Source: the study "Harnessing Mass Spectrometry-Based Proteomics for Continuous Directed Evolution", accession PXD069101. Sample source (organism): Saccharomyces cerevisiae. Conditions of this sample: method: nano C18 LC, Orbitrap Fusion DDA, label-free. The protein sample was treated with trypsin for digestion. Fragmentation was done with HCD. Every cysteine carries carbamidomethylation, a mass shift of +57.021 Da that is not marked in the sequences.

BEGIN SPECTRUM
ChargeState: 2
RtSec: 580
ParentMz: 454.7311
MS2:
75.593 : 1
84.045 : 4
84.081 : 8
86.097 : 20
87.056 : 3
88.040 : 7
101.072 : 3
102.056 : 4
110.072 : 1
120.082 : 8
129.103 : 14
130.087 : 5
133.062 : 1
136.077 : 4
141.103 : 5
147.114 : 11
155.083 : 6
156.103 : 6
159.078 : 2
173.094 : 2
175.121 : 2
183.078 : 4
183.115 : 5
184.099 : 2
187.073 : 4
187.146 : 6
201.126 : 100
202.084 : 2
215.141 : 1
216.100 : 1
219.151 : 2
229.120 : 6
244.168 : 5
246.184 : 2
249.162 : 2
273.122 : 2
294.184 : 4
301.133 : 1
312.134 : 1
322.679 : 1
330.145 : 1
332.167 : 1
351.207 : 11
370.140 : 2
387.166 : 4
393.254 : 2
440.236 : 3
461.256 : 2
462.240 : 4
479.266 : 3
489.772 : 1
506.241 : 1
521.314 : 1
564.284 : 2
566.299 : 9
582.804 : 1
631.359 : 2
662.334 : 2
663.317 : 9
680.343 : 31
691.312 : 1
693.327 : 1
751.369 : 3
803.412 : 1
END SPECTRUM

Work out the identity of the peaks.
201.126  a2
680.343  y6
86.097  immonium L/I
129.103  y1-H2O
147.114  y1
351.207  y3
566.299  y5
663.317  y6-NH3
120.082  immonium F
84.081  immonium K-NH3
88.040  a1
229.120  b2
130.087  y1-NH3
84.045  immonium Q-NH3
294.184  y2
462.240  y4-NH3
387.166  int NSQG
479.266  y4
101.072  immonium Q
87.056  immonium N
662.334  y6-H2O
273.122  int SQG
202.084  int NS
461.256  y4-H2O
330.145  int NSQ
216.100  int SQ
312.134  int NSQ-H2O

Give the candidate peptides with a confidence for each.
DINSQGFK (prob. 99%)

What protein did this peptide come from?
Dolichol-phosphate mannosyltransferase (DPM1, P14020), residues 176 to 183.

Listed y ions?
y1, y2, y3, y4, y5 and y6.

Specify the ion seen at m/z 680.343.
m/z 680.343, ion y6, the last 6 residues (NSQGFK), charge 1+.

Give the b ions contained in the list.
b2.